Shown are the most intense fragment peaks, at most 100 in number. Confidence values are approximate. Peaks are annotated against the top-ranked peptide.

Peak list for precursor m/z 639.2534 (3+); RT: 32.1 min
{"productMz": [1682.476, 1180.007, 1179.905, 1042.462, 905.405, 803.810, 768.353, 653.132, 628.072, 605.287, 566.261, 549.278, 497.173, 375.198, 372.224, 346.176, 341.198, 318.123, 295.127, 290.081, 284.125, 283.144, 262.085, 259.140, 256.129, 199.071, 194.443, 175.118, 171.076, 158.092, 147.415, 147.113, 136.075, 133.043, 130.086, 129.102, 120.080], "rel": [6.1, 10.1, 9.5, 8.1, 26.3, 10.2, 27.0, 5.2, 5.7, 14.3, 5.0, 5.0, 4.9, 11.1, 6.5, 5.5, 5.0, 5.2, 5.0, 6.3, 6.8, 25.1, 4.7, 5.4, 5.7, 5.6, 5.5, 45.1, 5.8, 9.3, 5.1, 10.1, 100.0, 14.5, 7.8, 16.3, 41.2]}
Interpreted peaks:
175.118 y1 +R
375.198 y3 +AE
605.287 y5 +TE
768.353 y6 +Y
905.405 y7 +H
1042.462 y8 +H
158.092 y1-NH3
497.173 b7-H2O(2+)
283.144 a2
262.085 internal C[+57.0215]E-CO
290.081 internal C[+57.0215]E
120.080 F immonium
133.043 C(cam) immonium
136.075 Y immonium
Call: YFC[+57.0215]ENC[+57.0215]HHYTEAER
ID confidence: probable, 90%
Molecular formula: C81H110N24O27S2
Intensity explained: 68%
Bonds covered: 6 of 13
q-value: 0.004
Protein's organism: Homo sapiens
Precursor neutral mass: 1914.738 Da

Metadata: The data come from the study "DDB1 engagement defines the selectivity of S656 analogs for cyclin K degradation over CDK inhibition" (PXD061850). In terms of species, the sample is from Homo sapiens. Protein digestion was performed with trypsin. Note that the data were acquired on Q Exactive HF with HCD fragmentation.